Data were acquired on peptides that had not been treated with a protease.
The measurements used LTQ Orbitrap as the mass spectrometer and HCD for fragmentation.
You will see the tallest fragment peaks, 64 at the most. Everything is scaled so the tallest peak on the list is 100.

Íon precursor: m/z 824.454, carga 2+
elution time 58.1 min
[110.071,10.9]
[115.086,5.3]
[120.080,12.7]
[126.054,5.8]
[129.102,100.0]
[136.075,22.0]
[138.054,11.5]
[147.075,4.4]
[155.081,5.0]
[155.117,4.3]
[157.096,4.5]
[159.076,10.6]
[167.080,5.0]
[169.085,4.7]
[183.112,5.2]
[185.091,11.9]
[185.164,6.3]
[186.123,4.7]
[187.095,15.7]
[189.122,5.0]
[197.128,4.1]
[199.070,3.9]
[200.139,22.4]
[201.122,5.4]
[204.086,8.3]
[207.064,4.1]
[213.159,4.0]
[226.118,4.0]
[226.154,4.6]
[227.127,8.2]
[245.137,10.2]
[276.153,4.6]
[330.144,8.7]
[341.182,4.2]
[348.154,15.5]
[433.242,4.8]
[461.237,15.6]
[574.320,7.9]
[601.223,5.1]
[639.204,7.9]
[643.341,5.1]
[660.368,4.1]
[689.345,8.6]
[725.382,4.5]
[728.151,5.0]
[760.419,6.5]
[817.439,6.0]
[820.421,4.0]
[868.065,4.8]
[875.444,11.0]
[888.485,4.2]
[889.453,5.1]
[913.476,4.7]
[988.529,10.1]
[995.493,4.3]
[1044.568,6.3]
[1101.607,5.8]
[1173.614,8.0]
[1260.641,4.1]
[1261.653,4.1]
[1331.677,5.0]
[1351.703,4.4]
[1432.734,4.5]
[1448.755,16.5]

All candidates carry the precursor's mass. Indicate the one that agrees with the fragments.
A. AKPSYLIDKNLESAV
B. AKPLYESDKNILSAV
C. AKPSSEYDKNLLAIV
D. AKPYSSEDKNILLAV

The answer is A, AKPSYLIDKNLESAV. Matched b and y ion counts: 11 for A, 5 for B, 3 for C and 5 for D.

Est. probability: 0.99
Fragment ions: Y immonium 136.08; b2-NH3 183.11; y2 189.12; b2 200.14; y3 276.15; int PSY-H2O 330.14; int PSY 348.15; int PSYL 461.24; int PSYLI 574.32; b6-NH3 643.34; b6 660.37; int PSYLID 689.35; y7 760.42; y8 875.44; b8 888.49; y9 988.53; y10 1101.61; y12 1351.70; y13 1448.76